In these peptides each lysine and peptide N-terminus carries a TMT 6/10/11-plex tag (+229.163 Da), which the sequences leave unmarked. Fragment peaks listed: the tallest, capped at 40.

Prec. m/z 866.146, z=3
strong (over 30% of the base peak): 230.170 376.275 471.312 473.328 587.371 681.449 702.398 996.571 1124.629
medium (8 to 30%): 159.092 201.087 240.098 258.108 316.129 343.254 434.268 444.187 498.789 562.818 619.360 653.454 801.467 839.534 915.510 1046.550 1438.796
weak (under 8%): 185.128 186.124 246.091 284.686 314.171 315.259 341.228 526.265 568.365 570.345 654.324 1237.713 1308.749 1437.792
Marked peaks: y(2) 473.328, b(4) 681.449, b(2) 471.312, y(4) 702.398, b(7) 1124.629, y(3) 587.371, b(6) 996.571, whole tag 230.170, y(1) 376.275, immonium W 159.092, y(6) 915.510, y(7) 1046.550, int. WEQ 444.187, int. EQ 258.108, int. WE 316.129, b(1) 343.254, int. EQ-H2O 240.098, y(5) 801.467, b(10)+i 1438.796, a(4) 653.454, int. AE 201.087, b(8) 1237.713, int. LAE 314.171, b(10) 1437.792, int. PLWEQ 654.324, int. MN 246.091, b(9) 1308.749, int. LA 185.128, a(1) 315.259, y(3)-NH3 570.345, b(3) 568.365, int. PLWE 526.265
Possible peptides:
- IQPLWEQLAEIMNVDNPK (very strong)
PTMs: only the fixed ones
Elemental formula: C112[13C]8H192N26[15N]2O33S
Calculated mass: 2595.4136 Da
Share of listed intensity explained: 88%
Protein: Thioredoxin domain-containing protein 5 homolog (prtp, Q9VYV3)
Protein's organism: Drosophila melanogaster

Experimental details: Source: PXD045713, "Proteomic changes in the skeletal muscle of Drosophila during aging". Derived from Drosophila melanogaster. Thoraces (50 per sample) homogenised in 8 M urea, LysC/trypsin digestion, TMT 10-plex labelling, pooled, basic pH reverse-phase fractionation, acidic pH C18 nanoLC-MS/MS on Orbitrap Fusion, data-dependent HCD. Protein digestion was performed with trypsin. Instrument: Orbitrap Fusion, HCD.